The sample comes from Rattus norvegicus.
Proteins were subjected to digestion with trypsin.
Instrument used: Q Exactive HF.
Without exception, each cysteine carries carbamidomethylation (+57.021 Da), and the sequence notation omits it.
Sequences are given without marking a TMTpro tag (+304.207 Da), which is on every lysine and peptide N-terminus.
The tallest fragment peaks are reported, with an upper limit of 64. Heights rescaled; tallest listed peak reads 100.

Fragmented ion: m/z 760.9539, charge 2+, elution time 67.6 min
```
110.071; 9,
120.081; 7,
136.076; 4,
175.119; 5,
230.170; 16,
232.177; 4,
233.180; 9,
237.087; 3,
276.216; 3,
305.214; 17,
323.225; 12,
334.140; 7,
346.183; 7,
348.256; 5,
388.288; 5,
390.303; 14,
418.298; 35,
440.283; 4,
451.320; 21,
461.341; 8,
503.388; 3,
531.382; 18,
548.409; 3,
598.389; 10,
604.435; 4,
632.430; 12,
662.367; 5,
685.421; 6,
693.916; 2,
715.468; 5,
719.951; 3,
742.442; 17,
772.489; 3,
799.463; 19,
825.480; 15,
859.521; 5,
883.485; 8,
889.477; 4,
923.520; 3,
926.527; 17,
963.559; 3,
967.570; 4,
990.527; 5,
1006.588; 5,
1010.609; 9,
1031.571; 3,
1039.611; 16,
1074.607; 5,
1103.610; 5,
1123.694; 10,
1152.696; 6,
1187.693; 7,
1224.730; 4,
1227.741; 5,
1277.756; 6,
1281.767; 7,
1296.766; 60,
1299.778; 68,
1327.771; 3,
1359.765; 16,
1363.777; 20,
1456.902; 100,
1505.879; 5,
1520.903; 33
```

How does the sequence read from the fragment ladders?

Precursor m/z = 760.9539, charge = 2+, neutral mass = 1519.893 Da.

y ladder, starting at 19.018 for water plus a proton, read from the C-terminus:
y1 451.320: +432.302 = K(+304.21)
y2 598.389: +147.069 = F
y3 685.421: +87.032 = S
y4 742.442: +57.021 = G
y5 889.477: +147.035 = M(+15.99)
y6 990.527: +101.050 = T
y7 1103.610: +113.083 = L/I
From the final y ion to the full peptide (MH+): 417.29 = L/I with the terminal +304.21

b fragments, read from the N-terminus, starting with one proton (1.007):
b1 418.298: +417.291 = L/I with the terminal +304.21
b2 531.382: +113.084 = L/I
b3 632.430: +101.048 = T
b(n) 923.520: +291.090 = perhaps C(+57.02) + M (order unknown)
From the final b ion to the whole peptide (MH+ minus water): 579.37 = perhaps F + K(+304.21) (order unknown)

With a calculated mass of 1519.893 Da, LLTM[+15.9949]GSFK is the matched peptide. Note that the steps do not separate L from I.

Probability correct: 99%
Explained peaks:
- 120.081: imm F
- 305.214: whole tag
- 390.303: a1
- 418.298: b1
- 451.320: y1
- 503.388: a2
- 531.382: b2
- 598.389: y2
- 604.435: a3
- 632.430: b3
- 685.421: y3
- 715.468: b4-CH4SO
- 742.442: y4
- 772.489: b5-CH4SO
- 825.480: y5-CH4SO
- 859.521: b6-CH4SO
- 889.477: y5
- 923.520: b6
- 926.527: y6-CH4SO
- 990.527: y6
- 1006.588: b7-CH4SO
- 1039.611: y7-CH4SO
- 1103.610: y7
- 1520.903: precursor